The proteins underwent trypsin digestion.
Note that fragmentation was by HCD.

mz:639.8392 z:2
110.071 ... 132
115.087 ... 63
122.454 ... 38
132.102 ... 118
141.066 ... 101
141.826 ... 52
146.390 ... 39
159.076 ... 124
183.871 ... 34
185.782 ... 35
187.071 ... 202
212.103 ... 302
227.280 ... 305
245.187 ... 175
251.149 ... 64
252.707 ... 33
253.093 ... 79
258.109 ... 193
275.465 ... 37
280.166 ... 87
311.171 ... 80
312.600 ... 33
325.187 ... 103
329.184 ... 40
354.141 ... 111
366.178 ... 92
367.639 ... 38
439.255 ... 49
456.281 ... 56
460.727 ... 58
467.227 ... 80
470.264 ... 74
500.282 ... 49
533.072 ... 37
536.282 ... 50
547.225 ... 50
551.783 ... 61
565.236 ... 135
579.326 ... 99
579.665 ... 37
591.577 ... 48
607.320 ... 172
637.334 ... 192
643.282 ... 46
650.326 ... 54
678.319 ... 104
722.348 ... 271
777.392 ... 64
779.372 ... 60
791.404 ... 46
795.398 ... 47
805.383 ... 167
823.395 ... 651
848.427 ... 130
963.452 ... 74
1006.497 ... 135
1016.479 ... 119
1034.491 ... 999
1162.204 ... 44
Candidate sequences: {"ADAVLHDTPNIL": "confident, 99%"}
Share of listed intensity explained: 68%; Observed mass: 1277.664 Da
Peak assignments:
y1	132.102
y2	245.187
y4	456.281
b2	187.071
b3	258.109
b5	470.264
b6	607.320
b7	722.348
b8	823.395
b9(2+)	460.727
b10	1034.491
y4-17	439.255
y7-18	791.404
b8-18	805.383
b10-18	1016.479
a2	159.076
a6	579.326
a8	795.398
a10	1006.497
int PN	212.103
int LH	251.149
int HD	253.093
int PNI	325.187
int HDT	354.141
int LHD	366.178
int LHDT	467.227
imm(H)	110.071